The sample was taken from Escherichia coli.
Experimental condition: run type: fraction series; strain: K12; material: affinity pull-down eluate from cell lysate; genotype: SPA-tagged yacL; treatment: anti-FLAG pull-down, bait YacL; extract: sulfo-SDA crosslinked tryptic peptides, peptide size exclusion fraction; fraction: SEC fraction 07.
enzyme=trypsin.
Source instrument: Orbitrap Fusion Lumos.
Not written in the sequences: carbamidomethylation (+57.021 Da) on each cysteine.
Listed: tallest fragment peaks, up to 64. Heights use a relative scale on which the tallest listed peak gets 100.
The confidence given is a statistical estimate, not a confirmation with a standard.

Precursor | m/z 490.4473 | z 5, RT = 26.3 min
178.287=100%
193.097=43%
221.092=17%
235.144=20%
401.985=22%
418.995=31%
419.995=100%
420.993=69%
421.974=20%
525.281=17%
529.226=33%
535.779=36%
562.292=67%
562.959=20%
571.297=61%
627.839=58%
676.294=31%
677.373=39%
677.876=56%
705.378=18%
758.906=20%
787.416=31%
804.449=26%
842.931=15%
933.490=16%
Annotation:
193.097  GY-CO internal
221.092  GY internal
525.281  y14^3+
529.226  b6
535.779  y9^2+
562.292  y10-H2O^2+
571.297  y10^2+
627.839  y11^2+
676.294  b7
677.373  y12^2+
677.876  y12^2+ isotope
705.378  y6
758.906  y13^2+
787.416  y14^2+
804.449  y7
842.931  y15-NH3^2+
933.490  y8
What it could be:
1) LGADGDFAQGYVIAHEVGHHVQK - 99%
Formula: C109H162N32O33 | Theoretical neutral mass: 2447.1982 Da | Cleavages seen: 11 of 22 | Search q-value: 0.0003 | From protein: Uncharacterized protein YpfJ (ypfJ, P64431) | Location: 153-175 | Order not fixed by the main ion series: L1-D6, A8-Q9, G18-K23